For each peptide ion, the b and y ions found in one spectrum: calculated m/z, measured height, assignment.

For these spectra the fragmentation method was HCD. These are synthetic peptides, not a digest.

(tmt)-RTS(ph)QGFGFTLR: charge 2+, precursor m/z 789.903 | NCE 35
175.12	100	y1
288.20	14	y2
386.27	34	b1
389.25	7	y3
487.32	8	b2
593.34	9	y5
740.41	7	y6
782.38	4	b4
797.43	13	y7
925.49	15	y8

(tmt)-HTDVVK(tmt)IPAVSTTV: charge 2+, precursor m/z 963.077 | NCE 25
367.23	21	b1
468.28	6	b2
583.30	32	b3
626.39	58	b7²⁺
674.37	64	y7
682.37	15	b4
710.44	39	b9²⁺
759.97	100	b10²⁺
781.44	18	b5
787.46	13	y8
803.49	45	b11²⁺
854.01	51	b12²⁺
904.54	64	b13²⁺
1138.70	19	b6
1144.71	10	y9
1251.78	53	b7
1342.85	24	y11
1558.93	8	y13

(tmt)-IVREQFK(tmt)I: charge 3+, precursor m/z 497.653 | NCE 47
132.10	6	y1
299.72	13	b3²⁺
343.25	100	b1
364.24	6	b4²⁺
428.27	6	b5²⁺
442.32	45	b2
489.36	35	y2
501.80	3	b6²⁺
525.32	3	y6²⁺
574.85	8	y7²⁺
598.42	1	b3
636.43	16	y3
727.47	10	b4
764.49	3	y4
855.52	1	b5
893.53	4	y5
1002.59	5	b6

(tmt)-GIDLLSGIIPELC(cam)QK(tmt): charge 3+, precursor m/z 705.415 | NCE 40
287.19	3	b1
332.69	3	y3²⁺
376.28	48	y1
400.28	15	b2
502.28	9	y6²⁺
504.33	30	y2
515.30	59	b3
628.39	72	b4
664.36	37	y3
741.47	29	b5
777.45	29	y4
828.50	18	b6
885.52	100	b7
906.49	10	y5
998.61	29	b8
1003.54	55	y6
1111.69	5	b9
1116.63	3	y7

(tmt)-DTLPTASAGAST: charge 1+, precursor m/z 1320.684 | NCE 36
207.10	1	y2
345.20	40	b1
446.24	100	b2
559.33	87	b3
656.38	11	b4
757.43	25	b5
762.36	3	y9
828.47	17	b6
915.50	16	b7
986.54	6	b8
1043.56	9	b9
1114.59	4	b10
1201.63	1	b11

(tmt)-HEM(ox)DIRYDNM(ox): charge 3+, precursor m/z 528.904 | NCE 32
166.05	33	y1
184.12	6	b1²⁺
248.64	15	b2²⁺
280.10	4	y2
322.16	15	b3²⁺
367.23	36	b1
379.67	20	b4²⁺
436.21	9	b5²⁺
496.27	21	b2
514.26	15	b6²⁺
595.79	3	b7²⁺
643.31	3	b3
653.31	61	b8²⁺
710.33	100	b9²⁺
714.29	11	y5
758.33	42	b4
827.37	4	y6
871.42	2	b5
942.40	6	y7
1089.43	2	y8

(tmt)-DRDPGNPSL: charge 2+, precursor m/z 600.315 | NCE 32
132.10	2	y1
219.13	7	y2
316.19	76	y3
345.20	11	b1
357.19	1	b4²⁺
385.70	7	b5²⁺
430.23	4	y4
442.72	62	b6²⁺
491.25	32	b7²⁺
501.30	6	b2
534.77	68	b8²⁺
584.30	77	y6
616.33	100	b3
770.40	5	b5
855.43	8	y8
884.44	43	b6
1068.53	2	b8

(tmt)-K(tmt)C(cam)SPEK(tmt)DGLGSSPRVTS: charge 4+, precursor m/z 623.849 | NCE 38
106.05	4	y1
207.10	9	y2
294.22	12	b1²⁺
374.23	12	b2²⁺
417.75	26	b3²⁺
466.28	3	b4²⁺
473.29	7	b6³⁺
511.63	100	b7³⁺
530.64	14	b8³⁺
530.80	12	b5²⁺
553.64	1	y14³⁺
559.32	26	y5
568.33	13	b9³⁺
587.34	12	b10³⁺
587.43	3	b1
616.35	32	b11³⁺
645.36	25	b12³⁺
646.35	9	y6
677.71	9	b13³⁺
716.90	12	y12²⁺
733.38	9	y7
766.94	4	b7²⁺
790.41	25	y8
829.95	20	y14²⁺
873.47	7	y15²⁺
903.49	6	y9
953.48	6	y16²⁺
960.51	38	y10
1075.54	7	y11

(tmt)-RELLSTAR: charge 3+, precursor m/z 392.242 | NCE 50
175.12	100	y1
193.64	40	b1²⁺
246.16	15	y2
258.16	32	b2²⁺
314.70	8	b3²⁺
347.20	9	y3
371.24	3	b4²⁺
386.27	6	b1
434.24	25	y4
515.31	5	b2
547.32	6	y5
628.40	4	b3
660.40	3	y6
789.45	2	y7